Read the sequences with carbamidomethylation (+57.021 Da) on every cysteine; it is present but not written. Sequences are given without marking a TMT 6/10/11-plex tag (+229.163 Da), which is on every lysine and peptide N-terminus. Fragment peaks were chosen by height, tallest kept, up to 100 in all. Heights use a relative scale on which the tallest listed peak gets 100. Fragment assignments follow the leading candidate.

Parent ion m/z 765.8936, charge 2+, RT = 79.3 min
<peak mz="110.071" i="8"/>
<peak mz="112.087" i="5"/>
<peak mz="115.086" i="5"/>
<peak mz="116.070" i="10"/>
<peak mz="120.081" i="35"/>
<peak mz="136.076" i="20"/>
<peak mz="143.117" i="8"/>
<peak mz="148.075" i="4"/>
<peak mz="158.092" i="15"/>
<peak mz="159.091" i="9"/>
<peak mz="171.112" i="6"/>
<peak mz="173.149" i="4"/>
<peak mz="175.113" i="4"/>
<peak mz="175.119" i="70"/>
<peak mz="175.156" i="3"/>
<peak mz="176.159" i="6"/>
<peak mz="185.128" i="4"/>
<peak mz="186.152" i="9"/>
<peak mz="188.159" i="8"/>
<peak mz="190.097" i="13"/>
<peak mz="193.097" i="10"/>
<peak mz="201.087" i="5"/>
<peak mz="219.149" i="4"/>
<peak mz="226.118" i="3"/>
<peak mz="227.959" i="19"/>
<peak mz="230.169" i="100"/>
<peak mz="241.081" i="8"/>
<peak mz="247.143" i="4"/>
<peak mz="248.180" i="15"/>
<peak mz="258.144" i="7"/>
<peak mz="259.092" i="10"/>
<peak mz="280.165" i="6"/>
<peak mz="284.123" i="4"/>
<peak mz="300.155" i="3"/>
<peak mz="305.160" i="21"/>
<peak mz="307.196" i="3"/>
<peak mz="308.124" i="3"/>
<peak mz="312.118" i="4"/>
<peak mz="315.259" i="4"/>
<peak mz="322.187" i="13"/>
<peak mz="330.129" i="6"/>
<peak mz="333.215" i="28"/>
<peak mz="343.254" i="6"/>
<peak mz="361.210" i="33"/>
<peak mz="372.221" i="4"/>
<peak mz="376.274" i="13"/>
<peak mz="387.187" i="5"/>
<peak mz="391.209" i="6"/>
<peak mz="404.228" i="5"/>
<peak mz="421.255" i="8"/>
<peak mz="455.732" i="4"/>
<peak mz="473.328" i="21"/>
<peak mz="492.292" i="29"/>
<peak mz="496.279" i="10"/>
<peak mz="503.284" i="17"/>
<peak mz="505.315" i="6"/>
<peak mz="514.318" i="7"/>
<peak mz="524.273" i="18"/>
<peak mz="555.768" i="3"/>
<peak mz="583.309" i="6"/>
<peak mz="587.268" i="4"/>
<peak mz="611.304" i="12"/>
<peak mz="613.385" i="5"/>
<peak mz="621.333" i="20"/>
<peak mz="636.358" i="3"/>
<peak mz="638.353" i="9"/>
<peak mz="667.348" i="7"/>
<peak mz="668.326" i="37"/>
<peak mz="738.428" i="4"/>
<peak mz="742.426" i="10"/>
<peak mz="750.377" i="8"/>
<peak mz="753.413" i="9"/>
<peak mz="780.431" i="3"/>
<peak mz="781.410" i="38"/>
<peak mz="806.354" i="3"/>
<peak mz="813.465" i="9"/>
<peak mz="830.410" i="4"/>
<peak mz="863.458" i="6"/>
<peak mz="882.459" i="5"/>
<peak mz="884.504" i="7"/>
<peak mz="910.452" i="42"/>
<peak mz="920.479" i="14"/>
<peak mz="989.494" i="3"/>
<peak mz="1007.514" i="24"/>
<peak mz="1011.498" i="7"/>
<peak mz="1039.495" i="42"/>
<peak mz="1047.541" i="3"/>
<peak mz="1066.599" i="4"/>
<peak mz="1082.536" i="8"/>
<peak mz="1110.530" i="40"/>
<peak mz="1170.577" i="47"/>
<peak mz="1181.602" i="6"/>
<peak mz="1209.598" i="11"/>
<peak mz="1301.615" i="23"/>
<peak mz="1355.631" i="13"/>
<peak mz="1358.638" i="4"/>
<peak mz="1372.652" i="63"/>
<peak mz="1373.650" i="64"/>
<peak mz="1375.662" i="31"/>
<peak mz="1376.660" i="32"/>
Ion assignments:
175.119  y1
322.187  y2
421.255  y3
492.292  y4
621.333  y5
750.377  y6
863.458  y7
920.479  y8
1007.514  y9
1170.577  y10
361.210  b1
524.273  b2
611.304  b3
668.326  b4
781.410  b5
910.452  b6
1039.495  b7
1110.530  b8
1209.598  b9
158.092  y1-NH3
305.160  y2-NH3
404.228  y3-NH3
333.215  a1
496.279  a2
583.309  a3
753.413  a5
882.459  a6
1011.498  a7
1082.536  a8
1181.602  a9
143.117  int GL-CO
171.112  int GL
201.087  int EA
219.149  int VF-CO
241.081  int EE-H2O
247.143  int VF
258.144  int SGL
259.092  int EE
300.155  int GLE
308.124  int YSG
312.118  int EEA-H2O
330.129  int EEA
387.187  int SGLE
112.087  R-NH3 immonium
120.081  F immonium
136.076  Y immonium
230.169  tag ion
Call: MYSGLEEAVFR
Probability correct: 99%
Molecular formula: C66[13C]4H108N15[15N]O20S
Monoisotopic mass: 1529.7751 Da
Bonds covered: 10 of 10
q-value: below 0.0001
Organism: Drosophila melanogaster
Measured neutral mass: 1529.773 Da
Stretches of unproven order: none

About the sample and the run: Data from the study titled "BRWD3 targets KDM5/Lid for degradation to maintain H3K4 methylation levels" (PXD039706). Derived from Drosophila melanogaster. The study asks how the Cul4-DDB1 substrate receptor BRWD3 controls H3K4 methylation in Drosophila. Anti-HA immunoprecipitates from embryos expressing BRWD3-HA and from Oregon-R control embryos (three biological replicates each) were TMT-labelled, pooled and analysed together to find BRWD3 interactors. Experimental condition: material: embryos; time: 18-24 h after egg laying; extract: anti-HA immunoprecipitation; mixed conditions: BRWD3-HA IP and Oregon-R control IP, 3 replicates each. The proteins were cleaved with trypsin. MS/MS on Orbitrap Fusion, fragmentation by HCD.